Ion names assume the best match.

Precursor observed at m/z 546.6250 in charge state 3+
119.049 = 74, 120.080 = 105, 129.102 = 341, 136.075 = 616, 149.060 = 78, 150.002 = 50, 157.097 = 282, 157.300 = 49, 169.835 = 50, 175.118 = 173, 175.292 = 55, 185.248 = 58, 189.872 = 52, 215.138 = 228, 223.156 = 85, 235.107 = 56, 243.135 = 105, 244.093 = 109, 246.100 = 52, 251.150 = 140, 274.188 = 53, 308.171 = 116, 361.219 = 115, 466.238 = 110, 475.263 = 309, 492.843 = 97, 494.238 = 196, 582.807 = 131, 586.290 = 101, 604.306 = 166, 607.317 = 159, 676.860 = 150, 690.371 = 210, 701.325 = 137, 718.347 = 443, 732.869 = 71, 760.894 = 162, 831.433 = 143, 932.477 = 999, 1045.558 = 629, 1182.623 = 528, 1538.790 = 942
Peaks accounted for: 129.102 (a2), 157.097 (b2), 175.118 (y1), 215.138 (int(LT)), 223.156 (int(IH-CO)), 244.093 (int(NE)), 251.150 (int(IH)), 274.188 (y2), 308.171 (int(GIH)), 361.219 (y3), 475.263 (y4), 582.807 (y10-H2O++), 586.290 (y5-H2O), 604.306 (y5), 676.860 (y12++), 701.325 (y6-NH3), 718.347 (y6), 732.869 (y13-NH3++), 760.894 (y14-H2O++), 831.433 (y7), 932.477 (y8), 1045.558 (y9), 1182.623 (y10), 1538.790 (y14)
Shortlist: {"VGEGIHLTLNENSVR": "secure, 99%"}
Theoretical neutral mass: 1636.8533 Da
Matched intensity: 75%
Cleavages seen: 13 of 14
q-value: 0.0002
Measured neutral mass: 1636.853 Da
Order taken from the database: G4-I5

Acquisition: Sample source (organism): Flavobacterium johnsoniae. Conditions of this sample: strain: CJ1827 (streptomycin-resistant derivative of ATCC 17061); material: cell lysate; medium: Casitone Yeast Extract (CYE); extract: anti-GFP co-immunoprecipitation after DSSO cross-linking. Proteolysis was carried out with trypsin. Instrument used: Q Exactive Plus. Charge deconvolution was applied to those fragments whose charge was readable.